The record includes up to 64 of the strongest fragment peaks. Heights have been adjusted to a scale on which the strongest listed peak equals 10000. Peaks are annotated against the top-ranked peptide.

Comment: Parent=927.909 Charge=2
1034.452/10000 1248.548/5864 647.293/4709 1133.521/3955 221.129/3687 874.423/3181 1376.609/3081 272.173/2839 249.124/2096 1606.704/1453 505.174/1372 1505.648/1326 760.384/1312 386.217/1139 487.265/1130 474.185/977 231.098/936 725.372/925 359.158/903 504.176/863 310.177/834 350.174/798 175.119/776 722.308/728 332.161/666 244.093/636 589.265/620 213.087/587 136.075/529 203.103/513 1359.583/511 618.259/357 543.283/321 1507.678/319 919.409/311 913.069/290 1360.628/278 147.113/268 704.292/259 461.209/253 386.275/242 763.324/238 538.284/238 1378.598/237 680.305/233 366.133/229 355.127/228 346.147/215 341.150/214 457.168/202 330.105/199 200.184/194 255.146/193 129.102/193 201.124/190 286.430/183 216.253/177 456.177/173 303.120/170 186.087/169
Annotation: {"y1": 175.119, "int. TE-CO": 203.103, "int. TE-H2O": 213.087, "a2": 221.129, "int. TE": 231.098, "int. QD": 244.093, "b2": 249.124, "y2-NH3": 255.146, "y2": 272.173, "b3-H2O": 332.161, "int. TEQ-H2O": 341.150, "b3": 350.174, "int. TEQ": 359.158, "y3": 386.217, "b4-H2O": 461.209, "int. TEQD": 474.185, "y4": 487.265, "b5-H2O": 589.265, "y5": 647.293, "y11-NH3^2+": 680.305, "b6-H2O": 704.292, "b6": 722.308, "y6": 760.384, "y7": 874.423, "p-NH3^2+": 919.409, "y8": 1034.452, "y9": 1133.521, "y10": 1248.548, "y11-NH3": 1359.583, "y11": 1376.609, "y12": 1505.648, "y13": 1606.704}
Candidate sequences:
- TFTEQDVC[+57.0215]NIC[+57.0215]TNPR - 99%
Modified residues: carbamidomethylation on C8 and carbamidomethylation on C11 | Elemental formula: C75H119N23O28S2 | Theoretical neutral mass: 1853.8036 Da | Matched intensity: 85% | Measured neutral mass: 1853.803 Da

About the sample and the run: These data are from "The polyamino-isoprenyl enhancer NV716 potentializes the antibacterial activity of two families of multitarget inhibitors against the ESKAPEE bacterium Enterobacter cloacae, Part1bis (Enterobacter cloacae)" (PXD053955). Taxonomy: Enterobacter cloacae. The sample: strain: ATCC 23355; material: cell lysate; extract: streptavidin enrichment of click-labelled proteins. The peptides result from digestion with trypsin. The data come from Q Exactive Plus. Processing: isotope clusters collapsed and converted to charge 1; other peaks left as measured.